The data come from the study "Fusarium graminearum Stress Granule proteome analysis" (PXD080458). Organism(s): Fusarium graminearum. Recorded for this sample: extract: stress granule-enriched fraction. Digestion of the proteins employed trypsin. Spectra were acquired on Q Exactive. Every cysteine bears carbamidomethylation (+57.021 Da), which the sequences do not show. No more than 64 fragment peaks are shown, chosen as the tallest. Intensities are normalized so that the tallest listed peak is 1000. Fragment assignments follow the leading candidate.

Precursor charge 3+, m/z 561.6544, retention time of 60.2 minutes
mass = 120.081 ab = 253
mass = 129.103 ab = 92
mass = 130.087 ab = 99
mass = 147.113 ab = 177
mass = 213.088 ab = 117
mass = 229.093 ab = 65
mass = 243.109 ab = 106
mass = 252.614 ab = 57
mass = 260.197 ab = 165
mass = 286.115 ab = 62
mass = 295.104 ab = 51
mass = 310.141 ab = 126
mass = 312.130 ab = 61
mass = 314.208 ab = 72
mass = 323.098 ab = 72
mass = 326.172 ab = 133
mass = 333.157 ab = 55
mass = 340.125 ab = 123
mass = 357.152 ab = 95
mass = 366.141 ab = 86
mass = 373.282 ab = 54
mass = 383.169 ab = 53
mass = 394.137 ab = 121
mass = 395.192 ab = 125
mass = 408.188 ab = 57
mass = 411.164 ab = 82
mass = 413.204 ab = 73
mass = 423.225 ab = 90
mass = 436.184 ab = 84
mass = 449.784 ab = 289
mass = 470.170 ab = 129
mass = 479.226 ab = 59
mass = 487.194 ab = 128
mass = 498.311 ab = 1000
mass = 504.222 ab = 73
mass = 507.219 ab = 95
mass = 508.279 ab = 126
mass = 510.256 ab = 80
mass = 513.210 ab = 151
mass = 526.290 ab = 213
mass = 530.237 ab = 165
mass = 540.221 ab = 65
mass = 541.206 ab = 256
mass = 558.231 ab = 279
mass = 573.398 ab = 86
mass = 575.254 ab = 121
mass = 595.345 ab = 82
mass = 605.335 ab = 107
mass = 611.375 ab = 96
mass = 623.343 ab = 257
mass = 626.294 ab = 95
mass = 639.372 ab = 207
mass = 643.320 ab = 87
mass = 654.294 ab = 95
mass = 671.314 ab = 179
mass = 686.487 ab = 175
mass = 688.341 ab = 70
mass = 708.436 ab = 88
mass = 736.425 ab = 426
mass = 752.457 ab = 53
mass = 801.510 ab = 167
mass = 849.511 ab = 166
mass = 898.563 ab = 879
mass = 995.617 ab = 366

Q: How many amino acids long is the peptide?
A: Peptide length = 16 residues.

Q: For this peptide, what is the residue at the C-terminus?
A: Lysine, i.e. K.

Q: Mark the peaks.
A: 147.113 -> y1 +K, 260.197 -> y2 +I, 373.282 -> y3 +I, 573.398 -> y5 +SL, 686.487 -> y6 +L, 801.510 -> y7 +D, 898.563 -> y8 +P, 449.784 -> y8(2+), 995.617 -> y9 +P, 498.311 -> y9(2+), 333.157 -> b3 +FAN, 504.222 -> b5 +NG, 575.254 -> b6 +A, 688.341 -> b7 +L, 129.103 -> y1-H2O, 130.087 -> y1-NH3, 487.194 -> b5-NH3, 558.231 -> b6-NH3, 671.314 -> b7-NH3, 213.088 -> PD internal, 229.093 -> NN internal, 243.109 -> NGA internal, 286.115 -> NNG internal, 310.141 -> PPD internal, 314.208 -> LSL internal, 326.172 -> PDL internal, 357.152 -> ANNG internal, 413.204 -> PDLS internal, 423.225 -> LPPD internal, 510.256 -> PPDLS internal, 526.290 -> PDLSL internal, 623.343 -> PPDLSL internal, 639.372 -> PDLSLI internal, 120.081 -> immonium F

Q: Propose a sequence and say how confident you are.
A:
- FANNGALPPDLSLIIK (prob. 99%)

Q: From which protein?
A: quinol--cytochrome-c reductase (FUG_LOCUS145488, A0A4E9DXK9, Gibberella zeae), residues 216 to 231.

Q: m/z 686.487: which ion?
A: m/z 686.487 is due to y6, that is, the last 6 residues (LSLIIK), charge 1+.